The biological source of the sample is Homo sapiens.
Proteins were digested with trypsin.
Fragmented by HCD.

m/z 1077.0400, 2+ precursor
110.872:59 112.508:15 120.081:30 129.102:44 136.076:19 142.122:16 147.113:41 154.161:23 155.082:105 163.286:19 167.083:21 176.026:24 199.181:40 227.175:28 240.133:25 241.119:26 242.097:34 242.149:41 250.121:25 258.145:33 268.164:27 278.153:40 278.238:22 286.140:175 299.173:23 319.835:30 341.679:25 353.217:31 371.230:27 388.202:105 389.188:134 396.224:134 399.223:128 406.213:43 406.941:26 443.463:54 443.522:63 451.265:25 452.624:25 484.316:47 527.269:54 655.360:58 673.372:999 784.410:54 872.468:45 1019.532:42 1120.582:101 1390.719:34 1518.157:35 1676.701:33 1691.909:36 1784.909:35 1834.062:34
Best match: LLDGIQDNYTFAQPGIQMK isolated at M+1
Estimated probability: 70%
Lower-ranked matches: LLDGIQDN(+0.98)YTFAQPGIQMK [10%]; LLDGIQ(+0.98)DNYTFAQPGIQMK [10%]
Taxon: Homo sapiens | Observed mass: 2152.065 Da (M+1 peak)
Peak assignments, assuming the first:
110.872 59 ?
112.508 15 ?
120.081 30 imm. F
129.102 44 y1-H2O
136.076 19 imm. Y
142.122 16 ?
147.113 41 y1
154.161 23 ?
155.082 105 PG internal
163.286 19 ?
167.083 21 ?
176.026 24 ?
199.181 40 a2
227.175 28 b2
240.133 25 ?
241.119 26 ?
242.097 34 ?
242.149 41 IQ internal
250.121 25 ?
258.145 33 ?
268.164 27 PGI internal
278.153 40 y2
278.238 22 ?
286.140 175 LDG internal
299.173 23 GIQ internal
319.835 30 ?
341.679 25 ?
353.217 31 ?
371.230 27 a4
388.202 105 y3-H2O
389.188 134 y3-NH3
396.224 134 QPGI internal
399.223 128 b4
406.213 43 y3
406.941 26 ?
443.463 54 ?
443.522 63 ?
451.265 25 ?
452.624 25 ?
484.316 47 ?
527.269 54 PGIQM internal
655.360 58 ?
673.372 999 y6
784.410 54 y7-NH3
872.468 45 y8
1019.532 42 y9
1120.582 101 y10
1390.719 34 ?
1518.157 35 ?
1676.701 33 ?
1691.909 36 ?
1784.909 35 ?
1834.062 34 ?